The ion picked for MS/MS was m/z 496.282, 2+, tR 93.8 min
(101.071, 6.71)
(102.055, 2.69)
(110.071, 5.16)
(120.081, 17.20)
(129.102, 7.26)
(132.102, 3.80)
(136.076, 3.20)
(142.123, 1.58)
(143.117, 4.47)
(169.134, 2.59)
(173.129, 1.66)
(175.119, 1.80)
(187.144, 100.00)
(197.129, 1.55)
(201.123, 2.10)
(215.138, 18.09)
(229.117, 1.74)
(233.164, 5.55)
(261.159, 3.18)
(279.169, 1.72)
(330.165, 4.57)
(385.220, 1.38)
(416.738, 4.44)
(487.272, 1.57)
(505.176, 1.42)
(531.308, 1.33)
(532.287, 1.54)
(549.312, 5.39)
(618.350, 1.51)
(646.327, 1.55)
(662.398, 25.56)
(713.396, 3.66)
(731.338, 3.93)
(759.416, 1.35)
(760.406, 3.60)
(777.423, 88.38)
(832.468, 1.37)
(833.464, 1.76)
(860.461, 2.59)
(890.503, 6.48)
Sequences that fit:
1. TLDIRNFL, probability 0.99
Explained intensity: 82%
Measured neutral mass: 990.549 Da
Order not shown by the fragments: R5-N6
Assigned peaks:
mz,ion
132.102,y1
279.169,y2
549.312,y4
662.398,y5
777.423,y6
890.503,y7
215.138,b2
330.165,b3
713.396,b6
860.461,b7
261.159,y2-H2O
532.287,y4-NH3
759.416,y6-H2O
197.129,b2-H2O
187.144,a2
832.468,a7
487.272,p-H2O^2
201.123,LD-CO internal
229.117,LD internal
385.220,DIR internal
120.081,Imm-F

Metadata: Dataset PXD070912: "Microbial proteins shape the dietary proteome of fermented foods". The sample was digested using trypsin. Instrument and fragmentation method: Orbitrap Exploris 480, HCD.